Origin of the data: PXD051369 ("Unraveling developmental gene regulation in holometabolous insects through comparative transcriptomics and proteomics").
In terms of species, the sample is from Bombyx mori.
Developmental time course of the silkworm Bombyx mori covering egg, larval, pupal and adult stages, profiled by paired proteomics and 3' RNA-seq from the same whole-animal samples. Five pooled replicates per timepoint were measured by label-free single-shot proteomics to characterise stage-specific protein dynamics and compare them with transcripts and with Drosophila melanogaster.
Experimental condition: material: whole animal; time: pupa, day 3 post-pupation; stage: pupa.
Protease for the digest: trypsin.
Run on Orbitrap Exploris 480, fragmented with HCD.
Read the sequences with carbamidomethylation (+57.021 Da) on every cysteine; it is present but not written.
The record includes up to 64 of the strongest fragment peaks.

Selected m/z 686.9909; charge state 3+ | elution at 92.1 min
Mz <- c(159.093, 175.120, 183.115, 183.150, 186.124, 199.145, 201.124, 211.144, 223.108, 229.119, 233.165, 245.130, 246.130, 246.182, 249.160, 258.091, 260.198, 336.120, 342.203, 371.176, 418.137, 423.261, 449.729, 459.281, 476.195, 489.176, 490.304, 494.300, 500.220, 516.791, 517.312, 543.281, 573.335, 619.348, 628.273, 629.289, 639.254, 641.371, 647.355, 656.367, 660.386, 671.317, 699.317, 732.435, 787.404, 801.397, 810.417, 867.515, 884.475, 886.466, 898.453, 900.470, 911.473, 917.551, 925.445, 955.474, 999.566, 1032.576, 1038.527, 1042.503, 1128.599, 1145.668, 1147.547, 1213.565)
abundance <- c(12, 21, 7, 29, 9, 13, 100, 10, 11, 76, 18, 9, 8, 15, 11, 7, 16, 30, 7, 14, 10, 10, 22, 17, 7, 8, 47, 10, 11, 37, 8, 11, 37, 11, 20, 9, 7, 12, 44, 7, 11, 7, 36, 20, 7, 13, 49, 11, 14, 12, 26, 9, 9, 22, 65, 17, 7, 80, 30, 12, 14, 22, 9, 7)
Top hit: PICEQAFGNSGPCFAYIK (highly likely)
Modifications: only the fixed ones; Molecular formula: C92H135N23O27S2; Error: +8.2 ppm; Share of listed intensity explained: 23%; Cleavages seen: 14 of 17; Order taken from the database: P1-I2, G8-N9, I17-K18
Ion assignments:
| m/z | ion |
|---|---|
| 183.150 | a2 |
| 211.144 | b2 |
| 260.198 | y2 |
| 371.176 | b3 |
| 418.137 | int CEQ |
| 423.261 | y3 |
| 449.729 | y7^2 |
| 476.195 | int PCFA |
| 489.176 | int CEQA |
| 494.300 | y4 |
| 500.220 | b4 |
| 628.273 | b5 |
| 641.371 | y5 |
| 671.317 | a6 |
| 699.317 | b6 |
| 801.397 | y6 |
| 898.453 | y7 |
| 955.474 | y8 |
| 1042.503 | y9 |
| 1213.565 | y11 |